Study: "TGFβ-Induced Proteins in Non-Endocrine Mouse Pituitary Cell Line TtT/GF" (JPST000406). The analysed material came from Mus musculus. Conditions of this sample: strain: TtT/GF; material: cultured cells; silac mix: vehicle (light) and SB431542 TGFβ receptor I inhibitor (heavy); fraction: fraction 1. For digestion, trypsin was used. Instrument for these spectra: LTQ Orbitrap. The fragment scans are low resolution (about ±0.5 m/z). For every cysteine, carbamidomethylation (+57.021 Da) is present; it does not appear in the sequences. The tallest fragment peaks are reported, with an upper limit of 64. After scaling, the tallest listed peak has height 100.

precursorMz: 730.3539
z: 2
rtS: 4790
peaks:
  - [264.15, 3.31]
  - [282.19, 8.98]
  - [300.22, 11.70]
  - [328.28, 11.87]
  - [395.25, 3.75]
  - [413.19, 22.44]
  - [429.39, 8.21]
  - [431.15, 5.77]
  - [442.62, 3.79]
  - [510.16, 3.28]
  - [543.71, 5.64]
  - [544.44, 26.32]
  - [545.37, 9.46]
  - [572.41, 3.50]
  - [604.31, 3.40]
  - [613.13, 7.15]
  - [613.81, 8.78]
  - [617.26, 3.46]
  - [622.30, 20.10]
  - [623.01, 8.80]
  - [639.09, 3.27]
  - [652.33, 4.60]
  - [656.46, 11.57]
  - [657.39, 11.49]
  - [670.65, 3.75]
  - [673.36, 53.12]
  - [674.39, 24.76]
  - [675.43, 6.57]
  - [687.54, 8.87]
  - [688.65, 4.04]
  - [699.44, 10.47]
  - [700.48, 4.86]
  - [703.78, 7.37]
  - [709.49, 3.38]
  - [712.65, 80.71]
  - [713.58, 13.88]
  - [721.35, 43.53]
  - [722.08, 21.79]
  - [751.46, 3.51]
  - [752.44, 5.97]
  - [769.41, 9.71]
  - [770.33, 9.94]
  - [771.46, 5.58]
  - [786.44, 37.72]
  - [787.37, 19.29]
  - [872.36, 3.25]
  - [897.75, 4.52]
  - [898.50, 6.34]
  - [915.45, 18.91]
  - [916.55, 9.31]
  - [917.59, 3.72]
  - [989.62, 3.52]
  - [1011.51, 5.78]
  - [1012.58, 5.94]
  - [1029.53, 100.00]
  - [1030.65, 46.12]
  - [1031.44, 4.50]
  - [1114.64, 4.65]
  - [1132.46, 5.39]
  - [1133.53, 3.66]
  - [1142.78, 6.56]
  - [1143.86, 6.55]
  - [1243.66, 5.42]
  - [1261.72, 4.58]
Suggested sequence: DTTINEIEDTFR[Label:13C(6)]
Reliability: firm
PTMs: a heavy SILAC label on R12
Formula: C55[13C]6H96N16O25
Calculated mass: 1458.6934 Da
Precursor error: -0.1 ppm
Bond coverage: 9 of 11
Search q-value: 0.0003
From protein: V-type proton ATPase subunit F (Atp6v1f, Q9D1K2)
Taxon: Mus musculus
Residues the ladder does not order: D1-T2, F11-R12
Interpreted peaks:
300.22,b3-H2O+
328.28,y2+
413.19,b4-H2O+
429.39,y3+
431.15,b4+
544.44,y4+
622.30,y10++
656.46,b6-H2O+ or y5-NH3+
673.36,y5+
674.39,b6+
675.43,b6+ isotope
721.35,parent-H2O++
769.41,b7-H2O+ or y6-NH3+
770.33,b7-NH3+
771.46,b7-NH3+ isotope
786.44,y6+
915.45,y7+
1011.51,y8-H2O+
1012.58,y8-NH3+
1029.53,y8+
1030.65,y8+ isotope
1114.64,b10-H2O+
1132.46,b10+
1133.53,b10+ isotope
1142.78,y9+
1243.66,y10+
1261.72,b11-H2O+